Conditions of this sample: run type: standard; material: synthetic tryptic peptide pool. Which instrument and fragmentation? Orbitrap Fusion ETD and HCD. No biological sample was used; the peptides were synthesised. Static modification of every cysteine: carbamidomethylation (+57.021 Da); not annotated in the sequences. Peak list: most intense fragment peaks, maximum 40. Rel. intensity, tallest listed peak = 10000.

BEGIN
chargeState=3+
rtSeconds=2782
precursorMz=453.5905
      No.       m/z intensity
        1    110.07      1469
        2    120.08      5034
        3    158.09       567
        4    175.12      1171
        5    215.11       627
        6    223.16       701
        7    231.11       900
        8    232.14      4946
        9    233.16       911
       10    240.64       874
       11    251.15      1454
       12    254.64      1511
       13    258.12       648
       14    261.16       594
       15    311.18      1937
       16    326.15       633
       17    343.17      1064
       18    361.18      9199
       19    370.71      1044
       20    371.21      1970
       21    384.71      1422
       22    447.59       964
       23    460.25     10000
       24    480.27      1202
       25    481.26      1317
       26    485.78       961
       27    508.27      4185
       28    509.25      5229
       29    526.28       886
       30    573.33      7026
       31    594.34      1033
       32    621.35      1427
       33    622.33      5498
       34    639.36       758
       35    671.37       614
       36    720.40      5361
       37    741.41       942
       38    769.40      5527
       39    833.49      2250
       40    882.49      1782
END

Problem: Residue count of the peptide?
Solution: Residues: 11.

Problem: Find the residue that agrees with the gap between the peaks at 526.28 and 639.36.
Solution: The spacing of 113.08 matches leucine or isoleucine (L/I), whose residue mass is 113.08.

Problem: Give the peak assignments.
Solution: y1 +R (175.12), y2 +G (232.14), y3 +E (361.18), y4 +V (460.25), y5 +L (573.33), y6 +F (720.40), y7 +L (833.49), y8²⁺ +H (485.78), b4 (526.28), b5 +L (639.36), y1-NH3 (158.09), y2-NH3 (215.11), y3-H2O (343.17), b2-H2O (258.12), b3-H2O (371.21), b4-H2O (508.27), b4-NH3 (509.25), b4-H2O²⁺ (254.64), b5-H2O (621.35), b5-NH3 (622.33), b5-H2O²⁺ (311.18), b6-NH3 (769.40), b6-H2O²⁺ (384.71), b7-NH3 (882.49), p-H2O³⁺ (447.59), int(LH-CO) (223.16), int(FL-CO) (233.16), int(LH) (251.15), int(FL) (261.16), Imm-H (110.07), Imm-F (120.08)

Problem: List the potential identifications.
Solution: QFLHLFLVEGR (secure, 99%)

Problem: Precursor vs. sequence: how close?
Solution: The error is -0.7 ppm, given a calculated m/z of 453.5908.

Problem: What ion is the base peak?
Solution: For m/z 460.25, the assignment is y4: the last 4 residues (VEGR), charge 1+.

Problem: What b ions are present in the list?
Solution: b4 and b5.